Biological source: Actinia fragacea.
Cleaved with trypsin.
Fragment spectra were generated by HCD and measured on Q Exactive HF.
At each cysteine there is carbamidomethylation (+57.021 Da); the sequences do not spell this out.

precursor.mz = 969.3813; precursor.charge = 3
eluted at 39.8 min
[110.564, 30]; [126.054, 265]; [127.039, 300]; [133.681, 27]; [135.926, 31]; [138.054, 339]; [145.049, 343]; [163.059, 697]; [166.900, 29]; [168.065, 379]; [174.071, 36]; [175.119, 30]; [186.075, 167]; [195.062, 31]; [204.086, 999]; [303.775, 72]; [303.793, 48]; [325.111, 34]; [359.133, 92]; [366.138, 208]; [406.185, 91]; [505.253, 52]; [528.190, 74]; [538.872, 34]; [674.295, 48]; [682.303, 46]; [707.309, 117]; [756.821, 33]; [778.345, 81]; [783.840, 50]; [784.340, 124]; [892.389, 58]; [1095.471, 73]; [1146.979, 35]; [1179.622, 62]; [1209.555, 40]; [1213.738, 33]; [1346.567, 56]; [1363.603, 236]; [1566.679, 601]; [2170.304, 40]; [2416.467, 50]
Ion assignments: y1 +R at 175.119 | y3 +AC at 406.185 | y4 +V at 505.253 | y6 +SD at 707.309 | y7 +A at 778.345 | y8 +N at 892.389 | b3 +GWD at 359.133 | oxonium HexNAc fragment at 138.054 | oxonium HexNAc-2H2O at 168.065 | oxonium HexNAc-H2O at 186.075 | oxonium HexNAc at 204.086 | oxonium HexHexNAc at 366.138 | oxonium Hex2HexNAc at 528.190 | Y0++ at 682.303 | Y1++ at 783.840 | Y0 at 1363.603 | Y1 at 1566.679 | Y1++ M+1 at 784.340
ID: GWDIN(HexNAc2Hex7)ASDVACR with an M+2 precursor - 90%
Mods: an N-glycan of composition HexNAc2Hex7 on N5
Calculated monoisotopic mass: 2903.1272 Da
Matched intensity: 60%
Cleavages seen: 7 of 11
Order not fixed by the main ion series: G1-D3, S7-D8, A10-C11